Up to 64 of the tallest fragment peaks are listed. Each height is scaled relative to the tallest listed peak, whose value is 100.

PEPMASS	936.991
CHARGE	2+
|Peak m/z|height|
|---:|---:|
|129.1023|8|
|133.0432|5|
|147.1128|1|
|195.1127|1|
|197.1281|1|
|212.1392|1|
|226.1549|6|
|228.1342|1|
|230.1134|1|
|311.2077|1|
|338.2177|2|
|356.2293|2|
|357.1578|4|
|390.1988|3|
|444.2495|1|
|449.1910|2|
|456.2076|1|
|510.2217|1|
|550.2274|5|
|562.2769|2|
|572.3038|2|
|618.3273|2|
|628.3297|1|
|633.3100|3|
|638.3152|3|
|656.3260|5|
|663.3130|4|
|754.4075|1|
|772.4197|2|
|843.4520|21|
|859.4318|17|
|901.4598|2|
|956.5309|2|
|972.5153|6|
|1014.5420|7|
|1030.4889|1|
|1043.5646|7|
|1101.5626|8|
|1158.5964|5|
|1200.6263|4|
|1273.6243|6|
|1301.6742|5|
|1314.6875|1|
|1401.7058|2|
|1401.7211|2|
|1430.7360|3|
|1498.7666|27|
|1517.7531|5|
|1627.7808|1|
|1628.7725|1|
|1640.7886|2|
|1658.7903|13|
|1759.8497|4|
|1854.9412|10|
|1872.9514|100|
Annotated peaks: {"y1-H2O+": 129.1023, "Imm-C(cam)": 133.0432, "y1+": 147.1128, "b3-H2O+": 338.2177, "b3+": 356.2293, "y4+": 390.1988, "y5+": 550.2274, "b5+": 572.3038, "b6-NH3+": 656.3260, "y6+": 663.3130, "b7-H2O+": 754.4075, "b7+": 772.4197, "y8+": 859.4318, "b8+": 901.4598, "y9+": 972.5153, "b9+": 1014.5420, "y10+": 1101.5626, "y11+": 1200.6263, "y12+": 1301.6742, "y13+": 1430.7360, "y14+": 1517.7531, "y15-H2O+": 1627.7808, "y15-NH3+": 1628.7725}
Candidate sequences:
- KVQSETVELPVLC(cam)GGEK	99%
Modifications: carbamidomethylation on C13
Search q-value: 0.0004
Protein: Multifunctional fusion protein (NEMVEDRAFT_v1g186547, A7S7A5)
Position in protein: 45-61
Measured neutral mass: 1871.967 Da
Order not fixed by the main ion series: K1-Q3, P10-V11, G14-E16

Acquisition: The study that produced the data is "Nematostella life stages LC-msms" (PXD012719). Organism of origin: Nematostella vectensis. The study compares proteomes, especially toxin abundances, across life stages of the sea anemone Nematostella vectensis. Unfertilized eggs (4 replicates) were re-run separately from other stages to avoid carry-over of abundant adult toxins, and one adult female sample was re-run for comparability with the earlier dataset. Proteins were proteolysed with trypsin. Run on Q Exactive. Where isotope peaks gave a fragment's charge, it was converted to its singly charged m/z.